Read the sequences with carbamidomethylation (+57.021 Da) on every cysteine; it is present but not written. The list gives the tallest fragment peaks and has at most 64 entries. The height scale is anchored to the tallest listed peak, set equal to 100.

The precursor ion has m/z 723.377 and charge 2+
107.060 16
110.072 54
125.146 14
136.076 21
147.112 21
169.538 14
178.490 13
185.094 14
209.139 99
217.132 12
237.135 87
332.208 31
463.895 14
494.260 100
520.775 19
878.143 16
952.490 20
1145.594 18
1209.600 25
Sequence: HVIQDM(ox)LVPSYK
Probability: 90%
Formula: C65H104N16O19S
Calculated mass: 1444.7384 Da
Matched intensity: 71%
Backbone bonds with an ion: 3 of 11
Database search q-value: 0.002
Fragment matches: 147.112 [y1], 494.260 [y4], 237.135 [b2], 952.490 [b8], 332.208 [b3-H2O], 209.139 [a2], 110.072 [Imm-H], 136.076 [Imm-Y]

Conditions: Organism of origin: Physcomitrium patens. The sample: material: protonema; treatment: high light; time: 1 h; mixed genotypes: wild type background (plastid roGFP2 sensor line) and gr1 knockout. Proteins were cut into peptides with trypsin. Fragmentation by HCD; spectra measured on Q Exactive.